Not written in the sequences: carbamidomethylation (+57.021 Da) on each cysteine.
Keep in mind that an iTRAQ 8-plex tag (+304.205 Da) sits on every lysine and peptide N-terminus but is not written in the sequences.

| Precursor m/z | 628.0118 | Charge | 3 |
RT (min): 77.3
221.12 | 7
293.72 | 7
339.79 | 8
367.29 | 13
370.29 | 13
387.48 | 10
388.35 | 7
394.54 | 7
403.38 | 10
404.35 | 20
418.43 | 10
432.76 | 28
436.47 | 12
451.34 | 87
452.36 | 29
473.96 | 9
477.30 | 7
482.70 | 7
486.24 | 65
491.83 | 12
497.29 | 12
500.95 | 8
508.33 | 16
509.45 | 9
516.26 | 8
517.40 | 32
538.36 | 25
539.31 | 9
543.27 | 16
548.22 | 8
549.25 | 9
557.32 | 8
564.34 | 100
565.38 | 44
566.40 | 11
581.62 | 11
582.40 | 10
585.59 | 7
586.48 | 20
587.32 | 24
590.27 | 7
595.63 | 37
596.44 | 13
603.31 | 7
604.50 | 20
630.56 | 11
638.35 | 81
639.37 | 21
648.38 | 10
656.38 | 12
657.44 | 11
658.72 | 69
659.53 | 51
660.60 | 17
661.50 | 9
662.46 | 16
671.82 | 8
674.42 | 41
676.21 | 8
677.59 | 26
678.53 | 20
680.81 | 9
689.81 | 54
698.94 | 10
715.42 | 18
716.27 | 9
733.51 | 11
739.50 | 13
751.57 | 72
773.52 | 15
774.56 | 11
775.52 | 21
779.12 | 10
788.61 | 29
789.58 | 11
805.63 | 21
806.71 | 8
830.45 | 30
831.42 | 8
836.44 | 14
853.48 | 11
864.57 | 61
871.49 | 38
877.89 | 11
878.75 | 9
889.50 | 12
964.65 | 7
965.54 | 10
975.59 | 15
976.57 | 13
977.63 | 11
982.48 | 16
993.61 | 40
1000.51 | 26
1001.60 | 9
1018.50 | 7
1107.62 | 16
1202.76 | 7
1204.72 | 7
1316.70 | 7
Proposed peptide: VISFIENTSTPVDR [near certain, 99%]
Error: -0.8 ppm
Matched intensity: 29%
Measured neutral mass: 1881.014 Da
Interpreted peaks:
  404.35 b1
  486.24 y4
  500.95 y9-H2O^2
  517.40 b2
  557.32 y10-H2O^2
  587.32 y5
  604.50 b3
  648.38 b9^2
  656.38 y6-H2O
  674.42 y6
  689.81 b10-H2O^2
  698.94 b10^2
  733.51 b4-H2O
  751.57 b4
  775.52 y7
  864.57 b5
  889.50 y8
  975.59 b6-H2O
  993.61 b6
  1018.50 y9
  1107.62 b7

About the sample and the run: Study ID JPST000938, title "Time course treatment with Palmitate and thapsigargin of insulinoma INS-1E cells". The specimen is from Rattus rattus. Recorded for this sample: material: INS-1E insulinoma cells; strain: INS-1E. Digestion protease: trypsin. Setup: LTQ Orbitrap Velos, CID. MS2 resolution: low (0.5 m/z tolerance).